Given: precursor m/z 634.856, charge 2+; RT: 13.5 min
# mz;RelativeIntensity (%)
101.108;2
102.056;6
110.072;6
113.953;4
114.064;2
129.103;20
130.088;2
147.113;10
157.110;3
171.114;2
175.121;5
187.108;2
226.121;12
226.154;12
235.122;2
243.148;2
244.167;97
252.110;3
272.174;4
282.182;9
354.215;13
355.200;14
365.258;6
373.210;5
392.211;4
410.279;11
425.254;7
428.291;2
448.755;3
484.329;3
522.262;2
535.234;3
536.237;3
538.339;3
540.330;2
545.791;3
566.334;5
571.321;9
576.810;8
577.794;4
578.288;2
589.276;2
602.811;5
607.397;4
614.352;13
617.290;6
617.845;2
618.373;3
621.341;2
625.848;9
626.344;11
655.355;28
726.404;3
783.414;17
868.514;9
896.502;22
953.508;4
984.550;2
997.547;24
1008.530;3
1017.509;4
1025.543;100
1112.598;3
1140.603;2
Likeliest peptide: RQALADAGLEPK, probability 99%
Modifications: none
Formula: C54H93N17O18
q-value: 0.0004
Precursor neutral mass: 1267.697 Da
Residues whose order the peaks leave open: A3-A5
Matched peaks: 1025.54 (b10), 244.17 (y2), 655.36 (b6), 997.55 (a10), 896.50 (b9), 129.10 (y1-18), 783.41 (b8), 355.20 (y3-18), 614.35 (y6), 226.15 (y2-18), 626.34 (parent-17^2+), 147.11 (y1), 625.85 (parent-18^2+), 102.06 (imm E), 373.21 (y3), 392.21 (b8^2+), 1008.53 (b10-17), 448.76 (b9^2+), 726.40 (b7), 1112.60 (y11), 101.11 (imm K), 130.09 (y1-17), 171.11 (GL internal), 984.55 (y10), 540.33 (b5)

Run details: The sample was obtained from Desulfofundulus sp. TPOSR. Digest: trypsin. The instrument in this experiment was Orbitrap Exploris 480; ions were fragmented by HCD.